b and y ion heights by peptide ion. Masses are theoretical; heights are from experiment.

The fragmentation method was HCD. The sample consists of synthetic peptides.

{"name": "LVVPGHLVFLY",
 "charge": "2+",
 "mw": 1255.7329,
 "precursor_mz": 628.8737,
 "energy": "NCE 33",
 "peaks": [[182.081, 32, "y_1"], [213.160, 100, "b_2"], [295.165, 13, "y_2"], [302.184, 1, "b_6++"], [312.228, 7, "b_3"], [358.726, 2, "b_7++"], [408.261, 2, "b_8++"], [409.281, 1, "b_4"], [442.234, 1, "y_3"], [473.263, 1, "y_8++"], [603.361, 18, "b_6"], [716.445, 10, "b_7"], [791.445, 3, "y_6"], [815.514, 14, "b_8"], [848.466, 2, "y_7"], [945.519, 33, "y_8"], [962.582, 20, "b_9"], [1044.588, 14, "y_9"], [1075.666, 4, "b_10"]]}

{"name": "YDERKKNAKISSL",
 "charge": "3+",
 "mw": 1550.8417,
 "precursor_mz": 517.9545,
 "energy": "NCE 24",
 "peaks": [[132.102, 47, "y_1"], [219.134, 41, "y_2"], [279.098, 43, "b_2"], [306.166, 9, "y_3"], [346.672, 4, "b_5++"], [366.716, 3, "y_7++"], [408.140, 9, "b_3"], [410.719, 100, "b_6++"], [419.250, 18, "y_4"], [430.764, 38, "y_8++"], [467.741, 18, "b_7++"], [494.811, 3, "y_9++"], [547.345, 7, "y_5"], [564.241, 4, "b_4"], [567.307, 14, "b_9++"], [572.862, 39, "y_10++"], [618.382, 12, "y_6"], [623.849, 42, "b_10++"], [637.383, 68, "y_11++"], [667.365, 44, "b_11++"], [692.336, 20, "b_5"], [694.896, 48, "y_12++"], [710.881, 65, "b_12++"], [732.425, 29, "y_7"]]}

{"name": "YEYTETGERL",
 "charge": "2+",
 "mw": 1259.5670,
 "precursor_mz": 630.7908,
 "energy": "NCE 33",
 "peaks": [[132.102, 1, "y_1"], [288.161, 1, "y_5++"], [288.203, 6, "y_2"], [293.113, 53, "b_2"], [403.206, 1, "y_7++"], [417.246, 2, "y_3"], [456.177, 3, "b_3"], [474.267, 15, "y_4"], [484.738, 1, "y_8++"], [557.224, 1, "b_4"], [575.315, 37, "y_5"], [704.357, 36, "y_6"], [805.405, 61, "y_7"], [968.468, 100, "y_8"], [1097.511, 18, "y_9"]]}

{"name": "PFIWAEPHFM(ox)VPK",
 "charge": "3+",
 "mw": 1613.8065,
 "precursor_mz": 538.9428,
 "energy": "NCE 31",
 "peaks": [[147.113, 3, "y_1"], [244.166, 45, "y_2"], [245.128, 100, "b_2"], [343.234, 3, "y_3"], [358.213, 22, "b_3"], [387.702, 17, "y_6++"], [436.228, 83, "y_7++"], [489.745, 3, "b_8++"], [490.269, 8, "y_4"], [500.750, 5, "y_8++"], [536.268, 25, "y_9++"], [544.292, 7, "b_4"], [563.279, 1, "b_9++"], [615.329, 13, "b_5"], [629.308, 98, "y_10++"], [636.797, 10, "b_10++"], [637.338, 24, "y_5"], [685.850, 49, "y_11++"], [744.372, 11, "b_6"], [759.384, 28, "y_12++"], [774.397, 14, "y_6"], [871.449, 79, "y_7"], [1000.492, 17, "y_8"], [1071.529, 33, "y_9"], [1257.609, 11, "y_10"]]}

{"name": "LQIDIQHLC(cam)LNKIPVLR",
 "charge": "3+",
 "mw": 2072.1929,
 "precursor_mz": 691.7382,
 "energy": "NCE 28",
 "peaks": [[175.119, 5, "y_1"], [242.150, 48, "b_2"], [355.234, 3, "b_3"], [387.271, 1, "y_3"], [470.261, 4, "b_4"], [484.324, 30, "y_4"], [556.834, 3, "y_9++"], [597.408, 7, "y_5"], [613.376, 2, "y_10++"], [681.906, 13, "y_11++"], [725.503, 2, "y_6"], [738.903, 1, "b_12++"], [745.935, 7, "y_12++"], [795.445, 6, "b_13++"], [802.477, 18, "y_13++"], [839.546, 4, "y_7"], [859.990, 50, "y_14++"], [916.532, 100, "y_15++"], [952.630, 2, "y_8"], [961.547, 1, "b_8"], [980.562, 7, "y_16++"], [1112.661, 6, "y_9"], [1121.577, 1, "b_9"], [1225.745, 3, "y_10"]]}

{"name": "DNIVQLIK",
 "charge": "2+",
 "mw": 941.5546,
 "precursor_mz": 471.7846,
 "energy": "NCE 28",
 "peaks": [[147.113, 29, "y_1"], [230.077, 95, "b_2"], [260.197, 13, "y_2"], [343.161, 18, "b_3"], [357.250, 5, "y_6++"], [373.281, 11, "y_3"], [442.230, 4, "b_4"], [501.340, 49, "y_4"], [600.408, 100, "y_5"], [713.492, 50, "y_6"]]}

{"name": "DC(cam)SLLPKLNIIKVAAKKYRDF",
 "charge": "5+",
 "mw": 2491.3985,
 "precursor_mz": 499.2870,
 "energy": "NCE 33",
 "peaks": [[166.086, 10, "y_1"], [276.065, 15, "b_2"], [363.097, 5, "b_3"], [364.690, 8, "y_5++"], [366.542, 1, "y_9+++"], [409.240, 3, "y_10+++"], [428.737, 4, "y_6++"], [437.214, 2, "y_3"], [446.935, 2, "y_11+++"], [464.252, 5, "b_8++"], [464.256, 5, "y_7++"], [476.181, 3, "b_4"], [484.629, 1, "y_12+++"], [499.775, 28, "y_8++"], [521.273, 1, "b_9++"], [522.641, 2, "b_14+++"], [522.644, 2, "y_13+++"], [549.309, 21, "y_9++"], [560.338, 8, "y_14+++"], [589.265, 1, "b_5"], [600.278, 20, "y_4"], [603.037, 17, "y_15+++"], [613.356, 36, "y_10++"], [635.388, 100, "y_16+++"], [669.898, 11, "y_11++"], [673.082, 23, "y_17+++"], [710.777, 1, "y_18+++"], [726.440, 4, "y_12++"], [728.373, 14, "y_5"], [739.788, 1, "y_19+++"], [783.458, 9, "b_14++"], [783.462, 9, "y_13++"], [840.004, 17, "y_14++"], [856.468, 4, "y_6"], [904.051, 5, "y_15++"], [927.497, 4, "b_8"], [927.505, 4, "y_7"], [952.578, 3, "y_16++"], [998.542, 5, "y_8"], [1041.540, 2, "b_9"], [1097.610, 2, "y_9"]]}

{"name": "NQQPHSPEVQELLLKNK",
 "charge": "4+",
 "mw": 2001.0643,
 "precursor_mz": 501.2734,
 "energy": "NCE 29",
 "peaks": [[131.081, 3, "y_2++"], [147.113, 35, "y_1"], [243.109, 24, "b_2"], [261.156, 46, "y_2"], [303.143, 5, "b_5++"], [308.213, 7, "y_5++"], [346.659, 6, "b_6++"], [364.755, 14, "y_6++"], [371.167, 6, "b_3"], [389.251, 19, "y_3"], [437.594, 17, "y_11+++"], [502.335, 94, "y_4"], [509.241, 7, "b_9++"], [512.291, 14, "y_13+++"], [542.840, 16, "y_9++"], [544.642, 100, "y_14+++"], [573.270, 12, "b_10++"], [615.419, 35, "y_5"], [637.792, 10, "b_11++"], [655.888, 31, "y_11++"], [699.404, 34, "y_12++"], [728.503, 13, "y_6"], [767.933, 10, "y_13++"], [816.459, 12, "y_14++"], [857.545, 23, "y_7"], [1017.475, 5, "b_9"]]}

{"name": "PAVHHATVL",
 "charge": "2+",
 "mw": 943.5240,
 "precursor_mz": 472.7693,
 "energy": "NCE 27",
 "peaks": [[132.102, 18, "y_1"], [169.097, 21, "b_2"], [231.170, 25, "y_2"], [268.166, 6, "b_3"], [271.645, 8, "b_5++"], [307.164, 24, "b_6++"], [332.218, 2, "y_3"], [357.688, 100, "b_7++"], [388.724, 1, "y_7++"], [403.255, 1, "y_4"], [405.224, 14, "b_4"], [407.222, 45, "b_8++"], [424.243, 3, "y_8++"], [540.314, 10, "y_5"], [542.283, 16, "b_5"], [613.320, 21, "b_6"], [677.373, 12, "y_6"], [714.368, 44, "b_7"], [776.441, 14, "y_7"], [813.437, 14, "b_8"], [847.478, 14, "y_8"]]}

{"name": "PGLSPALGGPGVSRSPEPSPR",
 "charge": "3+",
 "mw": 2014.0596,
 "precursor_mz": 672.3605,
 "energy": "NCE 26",
 "peaks": [[155.081, 13, "b_2"], [175.119, 1, "y_1"], [268.166, 12, "b_3"], [355.198, 24, "b_4"], [452.250, 1, "b_5"], [456.257, 10, "y_4"], [506.762, 1, "y_9++"], [523.287, 2, "b_6"], [623.849, 1, "b_14++"], [633.333, 2, "y_12++"], [636.372, 4, "b_7"], [661.844, 5, "y_13++"], [667.365, 2, "b_15++"], [682.352, 1, "y_6"], [690.355, 22, "y_14++"], [693.393, 1, "b_8"], [746.897, 8, "y_15++"], [780.412, 7, "b_17++"], [782.416, 6, "y_16++"], [830.942, 100, "y_17++"], [874.458, 34, "y_18++"], [931.000, 8, "y_19++"], [959.511, 13, "y_20++"]]}

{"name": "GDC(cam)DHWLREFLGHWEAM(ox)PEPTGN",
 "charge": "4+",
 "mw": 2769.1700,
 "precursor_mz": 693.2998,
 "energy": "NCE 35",
 "peaks": [[133.061, 88, "y_1"], [173.056, 72, "b_2"], [190.082, 50, "y_2"], [291.130, 11, "y_3"], [388.183, 47, "y_4"], [541.909, 5, "b_13+++"], [585.172, 10, "b_5"], [585.243, 7, "b_9++"], [603.935, 14, "b_14+++"], [646.950, 64, "b_15+++"], [658.777, 6, "b_10++"], [670.629, 100, "b_16+++"], [715.320, 10, "b_11++"], [719.640, 37, "b_17+++"], [743.830, 19, "b_12++"], [771.252, 8, "b_6"], [812.360, 62, "b_13++"], [813.371, 29, "y_20+++"], [905.399, 25, "b_14++"], [969.921, 36, "b_15++"], [1005.439, 42, "b_16++"], [1078.957, 19, "b_17++"], [1169.479, 4, "b_9"], [1429.632, 9, "b_11"], [1486.653, 12, "b_12"], [1623.712, 5, "b_13"]]}

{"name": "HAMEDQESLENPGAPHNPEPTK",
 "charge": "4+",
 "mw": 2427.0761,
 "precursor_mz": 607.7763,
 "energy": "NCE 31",
 "peaks": [[147.113, 9, "y_1"], [209.103, 14, "b_2"], [248.160, 2, "y_2"], [292.610, 3, "b_5++"], [340.144, 11, "b_3"], [345.213, 23, "y_3"], [356.640, 7, "b_6++"], [382.196, 6, "y_11+++"], [411.709, 3, "y_7++"], [421.161, 9, "b_7++"], [460.235, 18, "y_8++"], [464.677, 8, "b_8++"], [469.186, 16, "b_4"], [474.256, 2, "y_4"], [495.754, 3, "y_9++"], [524.265, 13, "y_10++"], [571.309, 21, "y_5"], [572.791, 100, "y_11++"], [584.213, 30, "b_5"], [629.812, 28, "y_12++"], [694.334, 20, "y_13++"], [712.272, 32, "b_6"], [750.876, 12, "y_14++"], [761.331, 2, "b_21+++"], [794.392, 17, "y_15++"], [822.410, 4, "y_7"], [841.315, 17, "b_7"], [858.913, 3, "y_16++"], [919.463, 36, "y_8"], [928.346, 13, "b_8"], [990.500, 3, "y_9"], [1041.431, 4, "b_9"], [1047.522, 5, "y_10"], [1144.575, 15, "y_11"], [1170.473, 3, "b_10"], [1258.617, 3, "y_12"]]}

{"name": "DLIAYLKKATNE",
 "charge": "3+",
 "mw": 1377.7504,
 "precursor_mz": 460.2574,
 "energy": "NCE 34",
 "peaks": [[148.060, 20, "y_1"], [229.118, 38, "b_2"], [262.103, 11, "y_2"], [342.202, 3, "b_3"], [345.693, 1, "y_6++"], [363.151, 4, "y_3"], [402.235, 11, "y_7++"], [413.239, 1, "b_4"], [434.188, 1, "y_4"], [483.766, 52, "y_8++"], [519.285, 100, "y_9++"], [559.334, 1, "b_10++"], [562.283, 17, "y_5"], [575.827, 91, "y_10++"], [632.369, 3, "y_11++"], [690.378, 28, "y_6"], [803.462, 22, "y_7"], [966.525, 14, "y_8"], [1037.563, 7, "y_9"]]}

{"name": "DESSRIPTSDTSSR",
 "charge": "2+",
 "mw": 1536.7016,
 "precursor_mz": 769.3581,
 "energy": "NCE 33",
 "peaks": [[175.119, 12, "y_1"], [245.077, 8, "b_2"], [262.151, 2, "y_2"], [332.109, 4, "b_3"], [349.183, 3, "y_3"], [419.141, 1, "b_4"], [425.699, 2, "y_8++"], [450.231, 65, "y_4"], [560.291, 2, "y_10++"], [565.258, 2, "y_5"], [575.242, 14, "b_5"], [595.270, 1, "b_11++"], [603.807, 4, "y_11++"], [647.323, 37, "y_12++"], [652.290, 3, "y_6"], [688.326, 11, "b_6"], [711.845, 100, "y_13++"], [753.337, 2, "y_7"], [850.390, 50, "y_8"], [886.427, 3, "b_8"], [963.474, 13, "y_9"], [973.458, 7, "b_9"], [1088.485, 47, "b_10"], [1189.533, 5, "b_11"], [1276.565, 6, "b_12"], [1363.597, 4, "b_13"]]}